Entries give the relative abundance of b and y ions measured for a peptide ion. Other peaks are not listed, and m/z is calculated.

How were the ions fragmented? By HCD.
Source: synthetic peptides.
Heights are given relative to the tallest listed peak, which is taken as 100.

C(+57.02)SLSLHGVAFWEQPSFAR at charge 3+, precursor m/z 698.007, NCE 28
175.119	5	y1
246.156	5	y2
248.070	5	b2
289.158	15	y5++
378.179	4	b7++
393.224	5	y3
427.713	2	b8++
463.232	5	b9++
480.257	9	y4
510.749	2	y8++
536.766	2	b10++
561.270	1	b5
577.309	100	y5
584.283	1	y9++
629.805	7	b11++
694.327	5	b12++
705.368	37	y6
755.350	2	b7
834.410	33	y7
854.419	12	b8
866.434	2	y15++
922.976	4	y16++
925.456	31	b9
1020.490	14	y8
1072.524	37	b10
1167.558	2	y9
1258.604	9	b11
1387.646	8	b12
1515.705	2	b13

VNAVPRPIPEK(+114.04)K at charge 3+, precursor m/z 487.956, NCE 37
147.113	21	y1
214.119	60	b2
285.156	46	b3
364.719	3	y5++
389.251	60	y2
424.261	6	b8++
518.293	6	y3
539.822	100	y8++
589.356	22	y9++
615.346	90	y4
624.875	37	y10++
681.896	23	y11++
825.483	20	y6
1078.637	73	y8
1177.705	6	y9

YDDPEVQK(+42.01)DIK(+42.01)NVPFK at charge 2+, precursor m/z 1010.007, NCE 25
147.113	3	y1
391.234	100	y3
394.124	5	b3
490.302	6	y4
604.345	12	y5
620.220	13	b5
719.288	28	b6
774.451	15	y6
813.448	65	y13++
847.347	14	b7
870.962	10	y14++
887.535	6	y7
1017.452	4	b8
1172.667	18	y9
1245.563	4	b10
1300.726	41	y10
1399.794	17	y11
1628.780	14	b13